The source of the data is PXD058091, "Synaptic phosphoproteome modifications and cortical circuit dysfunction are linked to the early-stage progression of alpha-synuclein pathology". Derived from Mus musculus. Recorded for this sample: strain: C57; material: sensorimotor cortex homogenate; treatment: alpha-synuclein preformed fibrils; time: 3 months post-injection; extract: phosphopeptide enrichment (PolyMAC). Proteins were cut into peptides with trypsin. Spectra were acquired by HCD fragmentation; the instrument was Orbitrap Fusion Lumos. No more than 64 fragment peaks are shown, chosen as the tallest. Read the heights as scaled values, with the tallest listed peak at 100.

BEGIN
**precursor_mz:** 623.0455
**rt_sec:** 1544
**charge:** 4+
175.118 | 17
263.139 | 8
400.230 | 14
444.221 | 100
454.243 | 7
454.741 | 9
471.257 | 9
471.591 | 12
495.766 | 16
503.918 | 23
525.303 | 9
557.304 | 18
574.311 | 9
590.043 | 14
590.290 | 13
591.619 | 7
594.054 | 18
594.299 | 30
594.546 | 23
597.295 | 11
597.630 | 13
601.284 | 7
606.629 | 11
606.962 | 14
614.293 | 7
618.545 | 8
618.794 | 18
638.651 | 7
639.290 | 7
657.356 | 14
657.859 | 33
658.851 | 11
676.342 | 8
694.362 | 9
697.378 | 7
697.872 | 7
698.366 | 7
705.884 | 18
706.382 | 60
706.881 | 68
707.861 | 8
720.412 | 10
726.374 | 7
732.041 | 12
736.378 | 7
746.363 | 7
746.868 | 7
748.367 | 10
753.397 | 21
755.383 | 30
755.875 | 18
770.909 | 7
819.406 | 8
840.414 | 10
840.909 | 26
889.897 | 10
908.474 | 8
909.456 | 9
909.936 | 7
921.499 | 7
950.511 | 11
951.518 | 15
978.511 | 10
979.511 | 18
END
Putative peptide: QS(ph)PALQHRPMGQAQANHIPGDR (90%)
Calculated mass: 2488.1543 Da; Matched intensity: 21%; Residues the ladder does not order: Q1-S2, P3-R8, P9-N16, P19-D21
Peak assignments:
- 175.118: y1
- 444.221: y4
- 557.304: y5
- 618.545: parent-18^4+
- 618.794: parent-17^4+
- 694.362: y6
- 732.041: y20^3+
- 746.363: y14^2+
- 746.868: y14^2+ iso1
- 889.897: b16-17^2+